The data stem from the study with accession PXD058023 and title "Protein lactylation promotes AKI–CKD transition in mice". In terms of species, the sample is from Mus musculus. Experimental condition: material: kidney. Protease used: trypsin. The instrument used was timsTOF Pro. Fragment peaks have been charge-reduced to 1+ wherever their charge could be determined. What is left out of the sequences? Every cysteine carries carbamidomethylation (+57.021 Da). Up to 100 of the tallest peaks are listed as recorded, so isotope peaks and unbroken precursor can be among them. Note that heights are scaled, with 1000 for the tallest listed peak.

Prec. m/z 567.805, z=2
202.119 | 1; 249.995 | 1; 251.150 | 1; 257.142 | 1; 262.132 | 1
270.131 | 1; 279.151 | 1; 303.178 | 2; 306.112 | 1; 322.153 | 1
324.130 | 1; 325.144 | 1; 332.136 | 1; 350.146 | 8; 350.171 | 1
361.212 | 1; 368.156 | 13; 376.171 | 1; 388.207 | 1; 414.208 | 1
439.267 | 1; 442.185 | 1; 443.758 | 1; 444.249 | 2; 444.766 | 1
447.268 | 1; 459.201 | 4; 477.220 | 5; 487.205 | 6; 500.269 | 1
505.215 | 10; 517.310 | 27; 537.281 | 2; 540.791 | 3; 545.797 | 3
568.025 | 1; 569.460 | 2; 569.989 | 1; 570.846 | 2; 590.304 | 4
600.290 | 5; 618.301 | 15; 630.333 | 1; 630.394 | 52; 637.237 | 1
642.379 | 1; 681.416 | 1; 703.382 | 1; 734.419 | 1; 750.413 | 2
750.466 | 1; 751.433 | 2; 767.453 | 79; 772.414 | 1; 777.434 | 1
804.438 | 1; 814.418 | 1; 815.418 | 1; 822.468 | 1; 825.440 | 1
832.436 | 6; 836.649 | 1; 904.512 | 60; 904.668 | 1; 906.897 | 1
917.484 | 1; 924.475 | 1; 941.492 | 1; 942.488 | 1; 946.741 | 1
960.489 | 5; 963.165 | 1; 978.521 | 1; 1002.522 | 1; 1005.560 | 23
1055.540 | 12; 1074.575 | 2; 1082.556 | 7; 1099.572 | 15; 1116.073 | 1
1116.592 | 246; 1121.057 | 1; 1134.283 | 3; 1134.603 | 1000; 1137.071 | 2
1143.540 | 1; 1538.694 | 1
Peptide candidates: {"ETHHIK[+86.0368]QR": "85%"}
Chemical formula: C48H79N17O15; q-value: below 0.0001; Protein match: Peroxisomal bifunctional enzyme (Ehhadh, Q9DBM2); Taxon: Mus musculus; Neutral mass: 1133.595 Da; Order not fixed by the main ion series: none
Assignments: y2 (303.178); b3-H2O (350.146); b3 (368.156); y6-NH3++ (444.249); a4 (477.220); b4-H2O (487.205); b4 (505.215); y3 (517.310); a5 (590.304); b5-H2O (600.290); b5 (618.301); y4 (630.394); y5 (767.453); a6 (804.438); b6-H2O (814.418); b6 (832.436); y6 (904.512); b7-H2O (942.488); b7 (960.489); y7 (1005.560); parent (1134.603)